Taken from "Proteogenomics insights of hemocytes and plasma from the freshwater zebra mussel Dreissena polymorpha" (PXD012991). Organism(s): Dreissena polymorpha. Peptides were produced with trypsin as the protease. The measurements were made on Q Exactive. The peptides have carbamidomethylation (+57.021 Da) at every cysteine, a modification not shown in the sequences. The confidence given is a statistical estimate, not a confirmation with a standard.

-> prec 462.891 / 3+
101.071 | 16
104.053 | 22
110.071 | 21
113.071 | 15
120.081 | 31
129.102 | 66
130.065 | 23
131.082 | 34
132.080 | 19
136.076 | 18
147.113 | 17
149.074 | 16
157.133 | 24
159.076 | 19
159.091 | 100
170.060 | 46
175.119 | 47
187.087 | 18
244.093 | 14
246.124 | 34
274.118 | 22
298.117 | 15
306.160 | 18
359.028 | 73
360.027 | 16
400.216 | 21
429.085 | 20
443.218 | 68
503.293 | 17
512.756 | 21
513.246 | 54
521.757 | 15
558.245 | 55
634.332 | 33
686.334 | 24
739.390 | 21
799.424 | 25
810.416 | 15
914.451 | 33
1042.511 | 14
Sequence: ASWQDLKDHMR
Confidence: 99%
Modifications: none; Monoisotopic mass: 1385.6510 Da; Bonds covered: 9 of 10; Source protein: RRM domain-containing protein (DPMN_096810, A0A9D4L936); Organism: Dreissena polymorpha; Observed mass: 1385.651 Da
Peak annotations: {"101.071": "imm Q", "104.053": "imm M", "110.071": "imm H", "131.082": "a2+", "159.076": "b2+", "159.091": "imm W", "175.119": "y1+", "244.093": "internal QD", "246.124": "internal SW-CO", "274.118": "internal SW", "306.160": "y2+", "400.216": "y6++", "443.218": "y3+", "512.756": "y8-H2O++", "513.246": "y8-NH3++", "521.757": "y8++", "558.245": "y4+", "686.334": "y5+", "799.424": "y6+", "914.451": "y7+", "1042.511": "y8+"}